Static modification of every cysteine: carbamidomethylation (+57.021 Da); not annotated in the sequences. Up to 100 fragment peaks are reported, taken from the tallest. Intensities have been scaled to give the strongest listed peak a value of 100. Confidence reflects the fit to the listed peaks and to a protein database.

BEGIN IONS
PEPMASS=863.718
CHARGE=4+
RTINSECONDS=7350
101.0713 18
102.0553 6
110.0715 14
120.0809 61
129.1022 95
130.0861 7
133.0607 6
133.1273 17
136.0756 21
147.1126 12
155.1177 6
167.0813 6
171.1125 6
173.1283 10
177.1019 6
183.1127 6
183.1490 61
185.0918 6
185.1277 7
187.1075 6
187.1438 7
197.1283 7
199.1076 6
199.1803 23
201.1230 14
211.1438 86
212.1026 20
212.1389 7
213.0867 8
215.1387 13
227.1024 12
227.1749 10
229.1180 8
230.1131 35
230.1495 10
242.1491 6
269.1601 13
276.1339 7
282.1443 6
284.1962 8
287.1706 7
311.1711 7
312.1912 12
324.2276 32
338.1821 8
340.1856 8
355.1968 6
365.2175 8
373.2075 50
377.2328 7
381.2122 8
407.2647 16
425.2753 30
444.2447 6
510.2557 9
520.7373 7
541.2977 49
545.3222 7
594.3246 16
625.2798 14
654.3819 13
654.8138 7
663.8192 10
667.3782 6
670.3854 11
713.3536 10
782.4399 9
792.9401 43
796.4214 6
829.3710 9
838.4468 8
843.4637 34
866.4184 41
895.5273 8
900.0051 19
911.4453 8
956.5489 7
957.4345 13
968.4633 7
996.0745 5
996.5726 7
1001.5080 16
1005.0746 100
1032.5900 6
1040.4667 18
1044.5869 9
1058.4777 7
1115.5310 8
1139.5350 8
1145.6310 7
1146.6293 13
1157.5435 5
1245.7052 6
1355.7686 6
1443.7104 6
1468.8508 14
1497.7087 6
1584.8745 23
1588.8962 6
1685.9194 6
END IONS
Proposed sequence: GTKPPSVEDGFQTVPLITPLEVNHLQLPAPEK (99%)
Formula: C157H251N39O48 | Theoretical neutral mass: 3450.8399 Da | Protein match: Neuronal vesicle trafficking-associated protein 2 (NSG2, Q9Y328) | Residues: 12-43 | Species: Homo sapiens | Residues whose order the peaks leave open: G1-K3, P4-V7, Q12-V14, P19-E21, P30-E31
Annotation: 101.0713 [immonium Q] | 102.0553 [immonium E] | 110.0715 [immonium H] | 120.0809 [immonium F] | 129.1022 [y1-H2O+] | 130.0861 [y1-NH3+] | 147.1126 [y1+] | 187.1075 [y3++] | 269.1601 [b3-H2O+] | 282.1443 [internal-PPS] | 287.1706 [b3+] | 312.1912 [internal-ITP] | 324.2276 [internal-PLI] | 340.1856 [internal-PLE] | 355.1968 [y3-H2O+] | 373.2075 [y3+] | 381.2122 [internal-PPSV] | 425.2753 [internal-PLIT] | 444.2447 [y4+] | 510.2557 [internal-PPSVE] | 541.2977 [y5+] | 625.2798 [internal-PPSVED] | 654.3819 [y6+] | 663.8192 [b13-H2O++] | 667.3782 [b7+] | 670.3854 [y18+++] | 713.3536 [b14-H2O++] | 782.4399 [y7+] | 792.9401 [y14++] | 796.4214 [b8+] | 843.4637 [y15++] | 895.5273 [y8+] | 900.0051 [y16++] | 911.4453 [b9+] | 956.5489 [y17++] | 968.4633 [b10+] | 996.0745 [y18-H2O++] | 996.5726 [y18-H2O++ iso1] | 1005.0746 [y18++] | 1032.5900 [y9+] | 1115.5310 [b11+] | 1146.6293 [y10+] | 1245.7052 [y11+] | 1443.7104 [b14+] | 1584.8745 [y14+] | 1685.9194 [y15+]

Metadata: Sample organism: Homo sapiens. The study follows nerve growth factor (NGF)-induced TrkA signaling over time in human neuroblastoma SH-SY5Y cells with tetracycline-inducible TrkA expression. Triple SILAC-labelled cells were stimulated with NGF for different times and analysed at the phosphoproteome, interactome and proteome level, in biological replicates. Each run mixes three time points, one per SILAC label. Sample conditions: strain: SH-SY5Y; material: cells; genotype: tetracycline-inducible TrkA expression, induced; treatment: NGF, unstimulated control (SILAC mix); method: Q Exactive, triple SILAC labelling; extract: whole proteome, fractionated; silac time points: 0, 24, 48 h; fraction: F10. Proteins were proteolysed with trypsin. MS2 fragmentation method: HCD.